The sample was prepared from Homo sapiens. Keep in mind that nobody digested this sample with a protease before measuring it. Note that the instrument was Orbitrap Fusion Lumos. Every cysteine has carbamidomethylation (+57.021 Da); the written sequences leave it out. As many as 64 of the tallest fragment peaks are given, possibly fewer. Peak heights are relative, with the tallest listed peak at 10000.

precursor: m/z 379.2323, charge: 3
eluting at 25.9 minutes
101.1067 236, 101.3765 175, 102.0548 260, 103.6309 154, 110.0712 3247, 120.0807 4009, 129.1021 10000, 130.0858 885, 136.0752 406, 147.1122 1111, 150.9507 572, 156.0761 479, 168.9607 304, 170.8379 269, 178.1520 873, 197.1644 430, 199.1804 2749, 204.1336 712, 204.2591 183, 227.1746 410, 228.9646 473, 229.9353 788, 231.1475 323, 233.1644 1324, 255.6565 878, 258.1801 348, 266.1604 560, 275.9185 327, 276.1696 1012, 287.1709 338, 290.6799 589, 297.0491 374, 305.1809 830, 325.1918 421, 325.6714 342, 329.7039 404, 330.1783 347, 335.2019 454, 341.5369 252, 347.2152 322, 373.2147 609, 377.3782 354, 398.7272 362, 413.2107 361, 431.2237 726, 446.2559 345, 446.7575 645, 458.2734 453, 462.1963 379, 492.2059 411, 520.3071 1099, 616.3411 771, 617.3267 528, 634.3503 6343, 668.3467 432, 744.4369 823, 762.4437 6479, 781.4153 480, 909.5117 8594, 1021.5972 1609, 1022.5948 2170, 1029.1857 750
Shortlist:
- IIFKNSKTGK (99%)
Modified residues: none
Theoretical neutral mass: 1134.6761 Da
Share of listed intensity explained: 71%
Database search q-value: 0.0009
Source protein: FACT complex subunit SSRP1 (SSRP1, Q08945)
Protein's organism: Homo sapiens
Observed mass: 1134.675 Da
Peak identities:
y1-H2O: 129.1021
y8: 909.5117
y7: 762.4437
y6: 634.3503
imm. F: 120.0807
a2: 199.1804
y9: 1022.5948
y1: 147.1122
y5: 520.3071
internal FK: 276.1696
y1-NH3: 130.0858
y3: 305.1809
y7-H2O: 744.4369
y6-H2O: 616.3411
internal NSKT: 431.2237
y2: 204.1336
y7-NH3^2+: 373.2147
y6-NH3: 617.3267
internal KNSK: 458.2734
b2: 227.1746
internal KNS: 330.1783
y8-H2O^2+: 446.2559
y3-H2O: 287.1709
y9^3+: 341.5369
imm. K: 101.1067